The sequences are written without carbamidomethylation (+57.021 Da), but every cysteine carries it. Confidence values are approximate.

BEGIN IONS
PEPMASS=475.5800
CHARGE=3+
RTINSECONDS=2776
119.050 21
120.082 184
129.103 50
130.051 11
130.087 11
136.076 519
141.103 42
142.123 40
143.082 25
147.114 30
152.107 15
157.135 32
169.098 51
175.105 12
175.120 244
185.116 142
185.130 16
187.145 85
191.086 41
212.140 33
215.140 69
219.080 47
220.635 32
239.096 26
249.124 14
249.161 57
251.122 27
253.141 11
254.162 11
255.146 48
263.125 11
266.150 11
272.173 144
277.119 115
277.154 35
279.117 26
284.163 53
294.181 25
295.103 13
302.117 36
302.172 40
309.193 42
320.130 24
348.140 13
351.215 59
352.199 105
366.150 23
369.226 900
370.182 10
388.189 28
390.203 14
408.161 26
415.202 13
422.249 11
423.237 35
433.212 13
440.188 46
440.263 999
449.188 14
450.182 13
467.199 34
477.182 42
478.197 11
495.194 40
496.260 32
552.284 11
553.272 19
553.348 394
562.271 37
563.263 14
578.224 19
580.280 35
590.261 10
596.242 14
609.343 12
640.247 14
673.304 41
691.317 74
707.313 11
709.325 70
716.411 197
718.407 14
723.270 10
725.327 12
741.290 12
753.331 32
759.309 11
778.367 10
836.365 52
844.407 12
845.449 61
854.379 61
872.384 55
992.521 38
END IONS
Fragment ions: 440.263 -> y4; 369.226 -> y3; 136.076 -> Y immonium; 553.348 -> y5; 175.120 -> y1; 716.411 -> y6; 120.082 -> F immonium; 272.173 -> y2; 185.116 -> y3(2+); 277.119 -> int(FE); 352.199 -> y3-17; 187.145 -> a2; 691.317 -> b6-18; 709.325 -> b6; 215.140 -> b2; 845.449 -> y7; 854.379 -> b7-18; 351.215 -> y3-18; 249.161 -> int(YL-28); 872.384 -> b7; 284.163 -> b3-18; 169.098 -> int(AP); 255.146 -> y2-17; 219.080 -> int(SM); 141.103 -> int(AP-28); 191.086 -> int(SM-28); 302.172 -> b3; 495.194 -> int(SMFE); 992.521 -> y8; 562.271 -> b5-18; 302.117 -> int(TSM-18); 277.154 -> int(YL); 580.280 -> b5; 467.199 -> int(TSMF); 220.635 -> y4(2+); 157.135 -> int(LA-28); 251.122 -> int(MF-28); 408.161 -> int(MFE); 279.117 -> int(MF); 320.130 -> int(TSM); 366.150 -> int(SMF); 185.130 -> int(LA); 249.124 -> int(FE-28); 348.140 -> int(SMF-18); 433.212 -> b4; 415.202 -> b4-18; 552.284 -> a5; 422.249 -> y4-18; 254.162 -> y2-18; 266.150 -> int(APP)
Candidates:
- LTSMFEYLAPPR (99%)
Mods: none
Precursor mass error: +0.8 ppm
Taxon: Homo sapiens
Observed mass: 1423.718 Da

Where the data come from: The sample was obtained from Homo sapiens. Dissociation method: HCD.